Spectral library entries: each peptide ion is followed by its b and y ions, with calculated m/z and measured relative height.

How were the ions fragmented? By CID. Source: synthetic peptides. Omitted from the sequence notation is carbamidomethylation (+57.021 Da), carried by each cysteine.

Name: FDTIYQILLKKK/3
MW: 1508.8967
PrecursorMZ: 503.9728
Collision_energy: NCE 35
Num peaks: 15
263.103 160 b2
275.208 20 y2
364.150 30 b3
371.781 20 y6²⁺
403.303 20 y3
435.810 20 y7²⁺
477.234 30 b4
516.387 20 y4
517.342 200 y8²⁺
573.884 100 y9²⁺
624.408 999 y10²⁺
629.471 20 y5
640.298 10 b5
682.403 230 b11²⁺
742.555 10 y6

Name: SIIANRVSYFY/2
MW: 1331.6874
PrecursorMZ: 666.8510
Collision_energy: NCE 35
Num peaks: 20
201.123 20 b2
314.207 50 b3
329.150 529 y2
385.245 30 b4
492.213 230 y3
502.780 80 b9²⁺
510.251 10 y8²⁺
566.793 519 y9²⁺
576.314 629 b10²⁺
579.245 190 y4
655.389 150 b6
678.313 50 y5
754.457 500 b7
834.414 40 y6
841.489 559 b8
948.457 130 y7
1004.552 999 b9
1019.495 190 y8
1132.579 160 y9
1151.621 220 b10

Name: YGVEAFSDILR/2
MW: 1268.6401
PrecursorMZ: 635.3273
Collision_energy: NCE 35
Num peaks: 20
221.092 150 b2
288.203 70 y2
320.160 150 b3
401.287 90 y3
449.203 200 b4
475.751 60 y8²⁺
516.314 180 y4
520.240 220 b5
525.285 150 y9²⁺
603.346 589 y5
667.309 160 b6
750.414 999 y6
754.341 40 b7
821.452 779 y7
869.368 50 b8
950.494 709 y8
982.452 50 b9
1049.563 70 y9
1095.536 70 b10
1106.584 70 y10